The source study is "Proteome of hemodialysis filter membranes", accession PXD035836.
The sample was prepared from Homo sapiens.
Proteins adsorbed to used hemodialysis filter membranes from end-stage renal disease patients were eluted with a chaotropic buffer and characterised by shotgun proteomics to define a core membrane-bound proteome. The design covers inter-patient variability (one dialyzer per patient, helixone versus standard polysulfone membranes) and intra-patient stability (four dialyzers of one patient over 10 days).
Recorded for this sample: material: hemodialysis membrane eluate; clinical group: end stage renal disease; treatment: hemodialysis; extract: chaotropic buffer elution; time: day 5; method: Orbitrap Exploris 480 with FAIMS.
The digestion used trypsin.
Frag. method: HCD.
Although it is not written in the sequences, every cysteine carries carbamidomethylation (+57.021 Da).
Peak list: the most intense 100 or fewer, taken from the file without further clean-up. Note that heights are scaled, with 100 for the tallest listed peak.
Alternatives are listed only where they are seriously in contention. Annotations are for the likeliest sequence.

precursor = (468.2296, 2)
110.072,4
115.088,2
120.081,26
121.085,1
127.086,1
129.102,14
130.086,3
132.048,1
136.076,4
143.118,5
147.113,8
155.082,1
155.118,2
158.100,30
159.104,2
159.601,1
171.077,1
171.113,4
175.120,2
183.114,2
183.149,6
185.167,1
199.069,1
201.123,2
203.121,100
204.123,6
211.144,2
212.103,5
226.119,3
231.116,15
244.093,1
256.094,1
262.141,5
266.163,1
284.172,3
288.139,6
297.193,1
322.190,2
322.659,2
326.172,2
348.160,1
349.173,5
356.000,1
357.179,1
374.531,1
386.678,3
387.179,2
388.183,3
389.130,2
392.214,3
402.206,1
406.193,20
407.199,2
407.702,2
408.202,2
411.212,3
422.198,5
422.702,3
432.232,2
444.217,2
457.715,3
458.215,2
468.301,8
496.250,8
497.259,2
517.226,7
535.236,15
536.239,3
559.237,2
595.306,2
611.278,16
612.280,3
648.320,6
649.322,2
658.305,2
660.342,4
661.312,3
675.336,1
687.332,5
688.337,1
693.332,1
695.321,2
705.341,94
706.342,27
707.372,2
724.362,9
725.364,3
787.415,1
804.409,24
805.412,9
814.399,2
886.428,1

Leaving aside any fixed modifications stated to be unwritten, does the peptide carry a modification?
Modifications to report: none.

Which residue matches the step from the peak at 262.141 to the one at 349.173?
The two peaks differ by 87.032; this matches serine (S), residue mass 87.032.

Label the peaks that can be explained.
- y1-18, 129.102
- y1-17, 130.086
- int(GL-28), 143.118
- y1, 147.113
- int(GL), 171.113
- a2, 203.121
- a2 iso1, 204.123
- b2, 231.116
- y2, 262.141
- b3, 288.139
- y3, 349.173
- int(GLEG), 357.179
- y4-18, 388.183
- int(EGSD), 389.130
- y4, 406.193
- y4 iso1, 407.199
- y5-18, 517.226
- y5, 535.236
- y5 iso1, 536.239
- y6, 648.320
- y6 iso1, 649.322
- y7-18, 687.332
- y7-18 iso1, 688.337
- y7, 705.341
- y7 iso1, 706.342
- y8, 804.409
- y8 iso1, 805.412

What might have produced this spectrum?
MVGLEGSDK [very strong]

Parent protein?
Ficolin-2 (FCN2, Q15485), residues 37 to 45.